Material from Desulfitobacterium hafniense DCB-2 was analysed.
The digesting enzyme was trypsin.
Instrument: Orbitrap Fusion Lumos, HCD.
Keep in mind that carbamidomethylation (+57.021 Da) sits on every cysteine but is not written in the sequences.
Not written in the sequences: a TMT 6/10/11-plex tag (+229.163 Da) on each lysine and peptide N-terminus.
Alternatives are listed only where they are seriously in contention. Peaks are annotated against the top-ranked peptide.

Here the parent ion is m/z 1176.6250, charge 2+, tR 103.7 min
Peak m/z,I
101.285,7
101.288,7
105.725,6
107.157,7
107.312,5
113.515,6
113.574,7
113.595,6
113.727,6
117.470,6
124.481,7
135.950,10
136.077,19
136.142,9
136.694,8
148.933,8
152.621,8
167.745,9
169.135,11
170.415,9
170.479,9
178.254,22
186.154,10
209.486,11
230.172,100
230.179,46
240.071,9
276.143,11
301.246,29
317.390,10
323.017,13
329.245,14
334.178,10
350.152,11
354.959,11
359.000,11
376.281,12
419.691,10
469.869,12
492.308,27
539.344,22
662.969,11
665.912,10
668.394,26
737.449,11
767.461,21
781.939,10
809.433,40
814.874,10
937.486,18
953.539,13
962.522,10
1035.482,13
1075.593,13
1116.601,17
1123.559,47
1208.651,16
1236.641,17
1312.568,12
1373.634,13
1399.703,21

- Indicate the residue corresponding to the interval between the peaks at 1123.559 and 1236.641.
  A residue mass of 113.084, that of leucine or isoleucine (L/I), matches the observed gap of 113.082.

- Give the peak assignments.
  - imm. Y, 136.077
- intact tag, 230.172
- a1, 301.246
- b1, 329.245
- GIY internal, 334.178
- y1, 376.281
- b2, 492.308
- y2, 539.344
- y3, 668.394
- y4, 767.461
- b5, 809.433
- b6, 937.486
- y5, 953.539
- y6, 1116.601
- b8, 1123.559
- a9, 1208.651
- b9, 1236.641
- b10, 1399.703

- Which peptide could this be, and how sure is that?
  {"VYTTDQEGIYWVEYK": 0.99}

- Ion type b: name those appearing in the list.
  b1, b2, b5, b6, b8, b9 and b10.

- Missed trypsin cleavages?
  Zero.

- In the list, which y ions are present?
  y1, y2, y3, y4, y5 and y6.

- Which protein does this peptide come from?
  Phosphoribosylaminoimidazole-succinocarboxamide synthase (purC, B8FP01), residues 15 to 29.